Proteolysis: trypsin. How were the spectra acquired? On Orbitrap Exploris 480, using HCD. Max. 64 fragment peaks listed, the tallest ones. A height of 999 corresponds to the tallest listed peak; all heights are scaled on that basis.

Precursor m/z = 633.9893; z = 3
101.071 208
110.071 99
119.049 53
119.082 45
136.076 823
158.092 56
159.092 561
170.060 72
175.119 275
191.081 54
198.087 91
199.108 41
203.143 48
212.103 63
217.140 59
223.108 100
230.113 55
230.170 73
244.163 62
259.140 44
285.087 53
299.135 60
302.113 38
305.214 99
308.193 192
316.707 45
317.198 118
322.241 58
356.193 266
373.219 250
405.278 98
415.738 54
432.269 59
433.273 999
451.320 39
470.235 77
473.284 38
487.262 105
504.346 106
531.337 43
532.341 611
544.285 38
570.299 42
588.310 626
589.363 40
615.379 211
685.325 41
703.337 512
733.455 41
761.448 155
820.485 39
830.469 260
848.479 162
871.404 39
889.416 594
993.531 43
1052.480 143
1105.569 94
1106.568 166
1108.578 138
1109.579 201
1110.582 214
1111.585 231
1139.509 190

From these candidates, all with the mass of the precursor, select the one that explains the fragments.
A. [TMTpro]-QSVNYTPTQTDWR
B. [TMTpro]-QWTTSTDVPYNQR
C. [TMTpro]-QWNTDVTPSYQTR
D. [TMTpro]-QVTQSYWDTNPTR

[TMTpro]-QVTQSYWDTNPTR, candidate D.

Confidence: very high, 99%
Annotated peaks: [(101.071, "Imm-Q"), (136.076, "Imm-Y"), (158.092, "y1-NH3"), (159.092, "Imm-W"), (175.119, "y1"), (199.108, "internal-PT"), (212.103, "internal-NP"), (230.113, "internal-TQ"), (259.140, "y2-NH3"), (302.113, "internal-WD"), (305.214, "cleaved tag"), (356.193, "y3-NH3"), (373.219, "y3"), (405.278, "a1"), (433.273, "b1"), (470.235, "y4-NH3"), (487.262, "y4"), (504.346, "a2"), (532.341, "b2"), (570.299, "y5-H2O"), (588.310, "y5"), (615.379, "b3-H2O"), (685.325, "y6-H2O"), (703.337, "y6"), (733.455, "a4"), (761.448, "b4"), (820.485, "a5"), (830.469, "b5-H2O"), (848.479, "b5"), (871.404, "y7-H2O"), (889.416, "y7"), (993.531, "b6-H2O"), (1052.480, "y8"), (1139.509, "y9")]